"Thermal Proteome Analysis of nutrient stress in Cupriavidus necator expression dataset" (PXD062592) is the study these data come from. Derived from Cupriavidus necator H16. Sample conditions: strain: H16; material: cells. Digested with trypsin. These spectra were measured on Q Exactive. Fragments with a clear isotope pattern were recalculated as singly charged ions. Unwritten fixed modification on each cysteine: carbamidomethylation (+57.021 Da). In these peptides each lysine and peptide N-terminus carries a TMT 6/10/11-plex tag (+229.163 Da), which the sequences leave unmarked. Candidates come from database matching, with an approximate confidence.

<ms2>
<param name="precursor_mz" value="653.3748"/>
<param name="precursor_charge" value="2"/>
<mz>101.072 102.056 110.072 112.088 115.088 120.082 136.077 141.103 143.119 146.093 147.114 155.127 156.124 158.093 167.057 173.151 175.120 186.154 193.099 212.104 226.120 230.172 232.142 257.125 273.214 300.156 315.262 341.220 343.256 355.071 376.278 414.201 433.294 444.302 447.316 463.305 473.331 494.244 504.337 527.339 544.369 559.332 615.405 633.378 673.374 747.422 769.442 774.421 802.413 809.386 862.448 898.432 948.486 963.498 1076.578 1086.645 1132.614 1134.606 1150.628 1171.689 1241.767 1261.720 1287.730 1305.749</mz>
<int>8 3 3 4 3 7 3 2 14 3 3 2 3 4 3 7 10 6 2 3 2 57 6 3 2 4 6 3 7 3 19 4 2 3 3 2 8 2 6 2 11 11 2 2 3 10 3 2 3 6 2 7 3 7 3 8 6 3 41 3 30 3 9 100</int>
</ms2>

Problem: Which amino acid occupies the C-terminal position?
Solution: K, that is, lysine.

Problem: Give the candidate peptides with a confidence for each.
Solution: LTDNEQK, probability 99%

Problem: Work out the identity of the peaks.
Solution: imm(Q) (101.072), imm(E) (102.056), tag ion (230.172), a(1) (315.262), b(1) (343.256), y(1) (376.278), b(2) (444.302), y(2) (504.337), b(3) (559.332), y(3) (633.378), b(4) (673.374), y(4) (747.422), a(5) (774.421), b(5) (802.413), y(5) (862.448), y(6) (963.498), precursor (1305.749)

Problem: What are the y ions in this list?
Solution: y1, y2, y3, y4, y5 and y6.

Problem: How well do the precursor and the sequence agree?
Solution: Computed m/z 653.3744, giving +0.7 ppm error.

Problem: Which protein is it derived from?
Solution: Isocitrate dehydrogenase [NADP] (icd2, Q0JZW1), residues 694 to 700.

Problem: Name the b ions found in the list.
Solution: b1, b2, b3, b4 and b5.